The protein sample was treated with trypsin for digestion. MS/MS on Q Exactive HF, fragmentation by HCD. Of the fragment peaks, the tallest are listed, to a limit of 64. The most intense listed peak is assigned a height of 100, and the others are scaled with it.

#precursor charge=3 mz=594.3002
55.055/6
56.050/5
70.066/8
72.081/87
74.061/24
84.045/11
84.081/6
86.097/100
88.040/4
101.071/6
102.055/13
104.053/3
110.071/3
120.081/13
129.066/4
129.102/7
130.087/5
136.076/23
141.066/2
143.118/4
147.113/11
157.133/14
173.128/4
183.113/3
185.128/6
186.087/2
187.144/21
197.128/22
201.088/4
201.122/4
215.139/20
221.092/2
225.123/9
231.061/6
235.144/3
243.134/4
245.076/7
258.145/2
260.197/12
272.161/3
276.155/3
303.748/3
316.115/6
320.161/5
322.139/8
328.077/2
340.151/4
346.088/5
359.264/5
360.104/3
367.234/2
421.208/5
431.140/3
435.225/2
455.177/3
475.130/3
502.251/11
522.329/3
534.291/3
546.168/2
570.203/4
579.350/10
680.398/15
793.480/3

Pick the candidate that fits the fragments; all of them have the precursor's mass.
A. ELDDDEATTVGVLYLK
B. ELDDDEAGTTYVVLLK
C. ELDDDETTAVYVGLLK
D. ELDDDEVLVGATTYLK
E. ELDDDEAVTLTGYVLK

Best fit: E

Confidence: near certain, 99%
Assignments:
147.11 → y1
74.06 → y1^2
260.20 → y2
359.26 → y3
522.33 → y4
579.35 → y5
680.40 → y6
793.48 → y7
243.13 → b2
129.10 → y1-H2O
130.09 → y1-NH3
225.12 → b2-H2O
340.15 → b3-H2O
455.18 → b4-H2O
570.20 → b5-H2O
102.06 → a1
215.14 → a2
173.13 → VT-CO internal
183.11 → VT-H2O internal
201.09 → EA internal
201.12 → VT internal
221.09 → GY internal
231.06 → DD internal
245.08 → DE internal
272.16 → AVT internal
316.12 → DEA internal
320.16 → GYV internal
322.14 → TGY internal
346.09 → DDD internal
360.10 → DDE internal
421.21 → TGYV internal
431.14 → DDEA internal
435.23 → LTGY internal
475.13 → DDDE internal
72.08 → imm(V)
84.05 → imm(E-H2O)
84.08 → imm(K-NH3)
86.10 → imm(L/I)
88.04 → imm(D)
136.08 → imm(Y)